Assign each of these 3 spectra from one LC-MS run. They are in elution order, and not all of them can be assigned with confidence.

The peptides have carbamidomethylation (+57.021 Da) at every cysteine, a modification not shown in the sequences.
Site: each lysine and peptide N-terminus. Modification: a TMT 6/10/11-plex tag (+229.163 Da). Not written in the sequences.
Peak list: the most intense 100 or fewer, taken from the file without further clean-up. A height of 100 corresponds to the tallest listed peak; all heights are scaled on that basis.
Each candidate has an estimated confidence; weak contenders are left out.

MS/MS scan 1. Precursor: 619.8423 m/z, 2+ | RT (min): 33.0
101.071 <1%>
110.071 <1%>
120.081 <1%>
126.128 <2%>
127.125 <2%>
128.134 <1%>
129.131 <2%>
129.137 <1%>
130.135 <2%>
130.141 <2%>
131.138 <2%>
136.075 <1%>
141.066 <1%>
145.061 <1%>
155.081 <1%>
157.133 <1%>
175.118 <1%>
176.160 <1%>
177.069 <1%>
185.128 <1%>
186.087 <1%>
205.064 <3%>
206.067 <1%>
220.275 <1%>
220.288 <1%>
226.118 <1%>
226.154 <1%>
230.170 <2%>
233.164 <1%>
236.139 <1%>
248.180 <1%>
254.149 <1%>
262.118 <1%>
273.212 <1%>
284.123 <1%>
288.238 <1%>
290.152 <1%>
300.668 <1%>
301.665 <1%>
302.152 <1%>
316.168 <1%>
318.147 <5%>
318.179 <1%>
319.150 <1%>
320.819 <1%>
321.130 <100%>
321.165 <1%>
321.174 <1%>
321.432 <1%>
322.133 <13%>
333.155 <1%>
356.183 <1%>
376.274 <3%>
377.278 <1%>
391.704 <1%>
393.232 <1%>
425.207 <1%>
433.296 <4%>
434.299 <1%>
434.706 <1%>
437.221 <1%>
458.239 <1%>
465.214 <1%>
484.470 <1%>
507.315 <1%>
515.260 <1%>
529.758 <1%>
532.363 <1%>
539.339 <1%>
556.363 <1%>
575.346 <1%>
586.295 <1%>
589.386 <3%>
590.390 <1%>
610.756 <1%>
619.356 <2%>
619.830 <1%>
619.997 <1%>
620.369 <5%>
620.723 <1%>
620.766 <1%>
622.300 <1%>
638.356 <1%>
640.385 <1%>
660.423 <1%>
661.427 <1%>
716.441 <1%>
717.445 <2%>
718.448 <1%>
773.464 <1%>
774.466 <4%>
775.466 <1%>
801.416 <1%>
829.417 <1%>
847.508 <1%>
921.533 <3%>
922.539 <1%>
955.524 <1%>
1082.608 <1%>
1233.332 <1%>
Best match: unassigned
Measured neutral mass: 1237.670 Da

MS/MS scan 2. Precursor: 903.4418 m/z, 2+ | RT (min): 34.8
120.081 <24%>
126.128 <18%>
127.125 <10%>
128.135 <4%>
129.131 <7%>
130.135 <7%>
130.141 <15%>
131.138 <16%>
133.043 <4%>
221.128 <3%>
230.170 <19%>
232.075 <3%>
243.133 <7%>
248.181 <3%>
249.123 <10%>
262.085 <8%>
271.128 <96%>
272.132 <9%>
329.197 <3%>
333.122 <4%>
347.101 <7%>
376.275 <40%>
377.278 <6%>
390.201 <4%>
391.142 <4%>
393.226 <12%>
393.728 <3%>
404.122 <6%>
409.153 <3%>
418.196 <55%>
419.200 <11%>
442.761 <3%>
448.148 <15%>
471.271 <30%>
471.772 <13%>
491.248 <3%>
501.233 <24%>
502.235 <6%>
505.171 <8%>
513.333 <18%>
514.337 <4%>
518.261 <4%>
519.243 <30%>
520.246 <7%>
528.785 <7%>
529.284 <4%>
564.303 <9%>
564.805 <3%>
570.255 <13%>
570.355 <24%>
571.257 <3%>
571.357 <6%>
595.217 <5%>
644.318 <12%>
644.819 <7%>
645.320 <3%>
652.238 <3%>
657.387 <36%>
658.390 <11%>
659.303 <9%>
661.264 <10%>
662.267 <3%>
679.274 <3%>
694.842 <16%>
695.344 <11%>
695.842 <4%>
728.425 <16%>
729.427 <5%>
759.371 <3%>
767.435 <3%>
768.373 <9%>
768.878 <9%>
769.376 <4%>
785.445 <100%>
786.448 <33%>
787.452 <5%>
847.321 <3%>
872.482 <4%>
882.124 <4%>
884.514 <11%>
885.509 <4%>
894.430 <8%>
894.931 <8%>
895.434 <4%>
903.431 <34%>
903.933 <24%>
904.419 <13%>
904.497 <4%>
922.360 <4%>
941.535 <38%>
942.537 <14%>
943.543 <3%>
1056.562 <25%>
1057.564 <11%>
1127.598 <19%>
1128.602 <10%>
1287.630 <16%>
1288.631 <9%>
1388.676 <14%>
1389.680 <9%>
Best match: unassigned
Measured neutral mass: 1804.869 Da

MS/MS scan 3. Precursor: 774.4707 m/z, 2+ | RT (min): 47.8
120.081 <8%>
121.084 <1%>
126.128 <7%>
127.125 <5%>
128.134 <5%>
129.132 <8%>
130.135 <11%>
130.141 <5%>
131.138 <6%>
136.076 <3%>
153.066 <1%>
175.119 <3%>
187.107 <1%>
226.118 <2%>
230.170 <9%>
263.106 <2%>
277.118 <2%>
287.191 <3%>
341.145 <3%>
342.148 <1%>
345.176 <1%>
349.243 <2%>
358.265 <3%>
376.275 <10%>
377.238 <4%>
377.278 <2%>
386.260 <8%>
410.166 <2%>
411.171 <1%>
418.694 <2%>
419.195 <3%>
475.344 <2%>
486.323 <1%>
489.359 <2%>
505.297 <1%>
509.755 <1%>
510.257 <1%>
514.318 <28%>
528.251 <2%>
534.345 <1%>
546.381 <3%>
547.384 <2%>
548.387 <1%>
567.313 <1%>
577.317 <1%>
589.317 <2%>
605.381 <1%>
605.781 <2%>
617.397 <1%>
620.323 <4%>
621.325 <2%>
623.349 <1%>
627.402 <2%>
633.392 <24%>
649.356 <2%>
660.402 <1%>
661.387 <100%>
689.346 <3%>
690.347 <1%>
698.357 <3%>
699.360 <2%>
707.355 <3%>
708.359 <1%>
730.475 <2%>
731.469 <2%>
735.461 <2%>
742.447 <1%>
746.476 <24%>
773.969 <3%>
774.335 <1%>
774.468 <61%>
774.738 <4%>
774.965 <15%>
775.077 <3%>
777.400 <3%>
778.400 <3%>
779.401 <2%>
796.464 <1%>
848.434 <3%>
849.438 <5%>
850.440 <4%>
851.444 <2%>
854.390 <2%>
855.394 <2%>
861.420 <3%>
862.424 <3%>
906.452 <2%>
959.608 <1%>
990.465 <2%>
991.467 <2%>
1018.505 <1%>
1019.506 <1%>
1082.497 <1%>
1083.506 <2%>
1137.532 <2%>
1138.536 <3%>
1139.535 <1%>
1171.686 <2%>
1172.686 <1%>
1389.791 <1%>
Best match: FPDILQAGTK (prob. 0.45)
Measured neutral mass: 1546.927 Da
Interpreted peaks: 120.081 -> immonium F, 121.084 -> immonium F isotope, 126.128 -> reporter, 127.125 -> reporter, 128.134 -> reporter, 129.132 -> reporter, 130.135 -> reporter, 130.141 -> reporter, 131.138 -> reporter, 230.170 -> intact tag, 349.243 -> a1, 358.265 -> y1-H2O, 376.275 -> y1, 377.238 -> b1, 377.278 -> y1 isotope, 534.345 -> y3, 589.317 -> b3, 605.381 -> y4, 959.608 -> y7, 1171.686 -> y9, 1172.686 -> y9 isotope
Probable co-eluting peptide: GAFDSM[Oxidation]LDVFEYGLSHER (3+, m/z 773.37): 175.119 -> y1, 505.297 -> b3, 528.251 -> y4, 620.323 -> b4, 698.357 -> y6, 707.355 -> b5, 854.390 -> b6, 861.420 -> y7, 990.465 -> y8, 1082.497 -> b8, 1137.532 -> y9

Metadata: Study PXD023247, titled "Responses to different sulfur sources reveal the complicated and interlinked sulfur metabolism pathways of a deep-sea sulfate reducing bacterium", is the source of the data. Sampled organism(s): Oceanidesulfovibrio marinus. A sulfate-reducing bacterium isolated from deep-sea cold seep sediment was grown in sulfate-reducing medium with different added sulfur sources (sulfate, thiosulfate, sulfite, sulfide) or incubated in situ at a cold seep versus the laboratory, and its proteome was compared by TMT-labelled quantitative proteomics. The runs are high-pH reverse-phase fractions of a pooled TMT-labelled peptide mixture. Conditions of this sample: run type: fraction series; strain: CS1; material: cells. The peptides result from digestion with trypsin. Recorded with HCD fragmentation (instrument: Q Exactive Plus).